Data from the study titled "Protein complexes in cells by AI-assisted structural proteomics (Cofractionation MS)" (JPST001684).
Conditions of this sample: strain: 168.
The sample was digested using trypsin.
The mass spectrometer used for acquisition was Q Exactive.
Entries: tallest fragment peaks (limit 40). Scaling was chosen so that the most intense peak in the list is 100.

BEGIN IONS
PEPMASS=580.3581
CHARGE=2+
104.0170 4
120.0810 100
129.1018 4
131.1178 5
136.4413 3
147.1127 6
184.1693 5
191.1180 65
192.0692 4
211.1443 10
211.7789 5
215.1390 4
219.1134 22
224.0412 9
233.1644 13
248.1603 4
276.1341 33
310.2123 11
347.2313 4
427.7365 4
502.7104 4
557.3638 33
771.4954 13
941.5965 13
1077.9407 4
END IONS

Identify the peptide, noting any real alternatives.
#1 AFGLTIPLVTK (99%)

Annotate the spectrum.
imm. F 120.08; a(2) 191.12; y(5) 557.36; b(3) 276.13; b(2) 219.11; y(7) 771.50; y(9) 941.60; internal PLV 310.21; internal IP 211.14; y(1) 147.11; y(3) 347.23; y(2) 248.16; internal LT 215.14; y(1)-H2O 129.10

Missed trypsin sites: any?
Missed cleavages: none.

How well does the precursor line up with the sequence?
Calculation gives m/z 580.3579, hence an error of +0.3 ppm.